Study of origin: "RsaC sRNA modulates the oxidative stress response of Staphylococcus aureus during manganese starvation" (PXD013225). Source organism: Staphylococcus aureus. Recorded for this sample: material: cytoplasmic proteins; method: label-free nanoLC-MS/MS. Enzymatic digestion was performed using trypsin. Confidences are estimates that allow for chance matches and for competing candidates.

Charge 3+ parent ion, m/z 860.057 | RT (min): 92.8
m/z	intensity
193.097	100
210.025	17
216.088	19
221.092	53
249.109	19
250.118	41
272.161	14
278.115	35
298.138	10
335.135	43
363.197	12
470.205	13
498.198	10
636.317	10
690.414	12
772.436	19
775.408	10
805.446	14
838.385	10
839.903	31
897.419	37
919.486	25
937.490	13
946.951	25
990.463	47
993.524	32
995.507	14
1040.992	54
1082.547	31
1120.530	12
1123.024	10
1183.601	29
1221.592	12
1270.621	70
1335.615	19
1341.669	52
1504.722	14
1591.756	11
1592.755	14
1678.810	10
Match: GYNYTSVDSSYASTYNDTNKTVK (99%)
Monoisotopic mass: 2577.1507 Da
Observed mass: 2577.149 Da
Ion assignments: y6 = 690.41; y7 +D = 805.45; y8 +N = 919.49; y9 +Y = 1082.55; y10 +T = 1183.60; y11 +S = 1270.62; y12 +A = 1341.67; y13 +Y = 1504.72; y14 +S = 1591.76; y15 +S = 1678.81; y15^2+ = 839.90; y16^2+ +D = 897.42; y17^2+ +V = 946.95; y18^2+ +S = 990.46; y19^2+ +T = 1040.99; b2 +GY = 221.09; b3 +N = 335.14; b4 +Y = 498.20; a2 = 193.10; a4 = 470.21; YN-CO internal = 250.12; YN internal = 278.12; y14 isotope = 1592.76